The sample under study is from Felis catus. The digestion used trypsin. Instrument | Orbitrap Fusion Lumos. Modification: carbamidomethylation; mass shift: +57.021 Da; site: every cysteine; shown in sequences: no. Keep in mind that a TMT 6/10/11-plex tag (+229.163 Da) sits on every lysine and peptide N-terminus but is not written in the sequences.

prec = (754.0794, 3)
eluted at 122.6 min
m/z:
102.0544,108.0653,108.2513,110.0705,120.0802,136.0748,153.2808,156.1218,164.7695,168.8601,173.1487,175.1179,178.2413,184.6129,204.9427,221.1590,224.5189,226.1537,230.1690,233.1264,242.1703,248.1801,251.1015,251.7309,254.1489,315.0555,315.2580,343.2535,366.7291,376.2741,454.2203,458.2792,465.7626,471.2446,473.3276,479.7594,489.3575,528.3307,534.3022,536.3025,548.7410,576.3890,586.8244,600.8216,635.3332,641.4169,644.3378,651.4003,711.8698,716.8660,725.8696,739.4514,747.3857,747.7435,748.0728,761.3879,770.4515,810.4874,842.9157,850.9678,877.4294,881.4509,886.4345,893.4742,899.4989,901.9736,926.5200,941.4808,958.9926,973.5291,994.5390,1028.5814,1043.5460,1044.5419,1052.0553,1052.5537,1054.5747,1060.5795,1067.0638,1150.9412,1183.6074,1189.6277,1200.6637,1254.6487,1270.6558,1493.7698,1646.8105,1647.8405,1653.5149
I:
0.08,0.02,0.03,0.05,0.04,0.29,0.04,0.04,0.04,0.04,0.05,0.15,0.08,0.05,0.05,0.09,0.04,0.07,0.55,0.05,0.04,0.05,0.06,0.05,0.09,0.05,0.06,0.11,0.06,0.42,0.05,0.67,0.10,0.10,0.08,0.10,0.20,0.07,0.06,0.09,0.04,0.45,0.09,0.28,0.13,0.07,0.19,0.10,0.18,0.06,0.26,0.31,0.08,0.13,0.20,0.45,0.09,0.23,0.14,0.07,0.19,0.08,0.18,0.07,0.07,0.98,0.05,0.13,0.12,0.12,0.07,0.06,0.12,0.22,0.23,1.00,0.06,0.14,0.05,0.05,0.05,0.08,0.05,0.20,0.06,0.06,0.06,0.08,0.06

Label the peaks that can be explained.
376.27 y1, 489.36 y2, 576.39 y3, 739.45 y4, 810.49 y5, 1060.58 y7, 1189.63 y8, 901.97 y13(2+), 343.25 b1, 458.28 b2, 479.76 b6(2+), 536.30 b7(2+), 600.82 b8(2+), 644.34 b9(2+), 725.87 b10(2+), 761.39 b11(2+), 842.92 b12(2+), 886.43 b13(2+), 941.48 b6-NH3, 471.24 b6-NH3(2+), 1054.57 b7-NH3, 1183.61 b8-NH3, 635.33 b9-H2O(2+), 716.87 b10-H2O(2+), 877.43 b13-H2O(2+), 315.26 a1, 748.07 precursor-H2O(3+), 251.10 internal-SY, 102.05 imm(E), 136.07 imm(Y), 230.17 intact tag

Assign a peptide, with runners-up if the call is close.
IDTRNELESYAYSLK (confidence 0.99)

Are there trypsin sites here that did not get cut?
The number of missed sites is 1: after R4.

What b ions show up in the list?
b1, b2, b6, b7, b8, b9, b10, b11, b12 and b13.

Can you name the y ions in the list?
y1, y2, y3, y4, y5, y7, y8 and y13.

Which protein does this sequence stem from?
78 kDa glucose-regulated protein (HSPA5, A0ABI7ZXH2), residues 559 to 573.